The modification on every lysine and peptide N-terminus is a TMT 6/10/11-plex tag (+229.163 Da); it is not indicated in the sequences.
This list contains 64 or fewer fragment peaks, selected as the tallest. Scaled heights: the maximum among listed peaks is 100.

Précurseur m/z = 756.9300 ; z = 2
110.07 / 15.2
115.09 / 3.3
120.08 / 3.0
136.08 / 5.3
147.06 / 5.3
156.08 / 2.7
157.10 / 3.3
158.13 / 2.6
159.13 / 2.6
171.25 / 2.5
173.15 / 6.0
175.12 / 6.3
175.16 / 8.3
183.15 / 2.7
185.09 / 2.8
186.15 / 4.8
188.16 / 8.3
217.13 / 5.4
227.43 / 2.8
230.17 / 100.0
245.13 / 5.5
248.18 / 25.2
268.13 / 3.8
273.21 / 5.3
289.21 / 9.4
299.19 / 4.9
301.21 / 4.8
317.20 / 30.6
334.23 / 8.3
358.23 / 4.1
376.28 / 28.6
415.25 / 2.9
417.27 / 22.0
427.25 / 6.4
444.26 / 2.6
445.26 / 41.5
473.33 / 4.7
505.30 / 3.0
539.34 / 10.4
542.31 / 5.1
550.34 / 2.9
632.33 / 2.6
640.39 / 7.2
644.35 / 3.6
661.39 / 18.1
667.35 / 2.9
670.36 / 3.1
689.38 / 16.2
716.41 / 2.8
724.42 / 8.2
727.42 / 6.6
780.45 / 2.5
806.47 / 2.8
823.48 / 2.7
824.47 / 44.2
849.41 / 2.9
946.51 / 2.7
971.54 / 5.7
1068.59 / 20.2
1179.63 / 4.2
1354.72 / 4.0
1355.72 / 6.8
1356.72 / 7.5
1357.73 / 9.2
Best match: SQPFPSTYK
Reliability: confident, 99%
Mods: only the fixed ones
Formula: C65[13C]8H111N13[15N]2O19
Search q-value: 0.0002
From protein: Galactocerebrosidase (GALC, P54803)
Location: 483-491
Neutral mass: 1511.845 Da
Order not fixed by the main ion series: none
Assigned peaks: 120.08 -> imm(F), 136.08 -> imm(Y), 157.10 -> PS-CO internal, 185.09 -> PS internal, 217.13 -> PF-CO internal, 230.17 -> cleaved tag, 245.13 -> PF internal, 289.21 -> a1, 317.20 -> b1, 376.28 -> y1, 417.27 -> a2, 427.25 -> b2-H2O, 445.26 -> b2, 539.34 -> y2, 542.31 -> b3, 640.39 -> y3, 661.39 -> a4, 689.38 -> b4, 727.42 -> y4, 806.47 -> y5-H2O, 824.47 -> y5, 971.54 -> y6, 1068.59 -> y7, 1179.63 -> y8-NH3

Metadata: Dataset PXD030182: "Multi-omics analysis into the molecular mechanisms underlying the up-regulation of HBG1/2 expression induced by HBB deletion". The sample is from Homo sapiens. The sample: strain: HUDEP2; material: cells; mixed conditions: wild type and HBB knockout. Digestion: trypsin. Fragmentation: HCD; instrument: LTQ Orbitrap.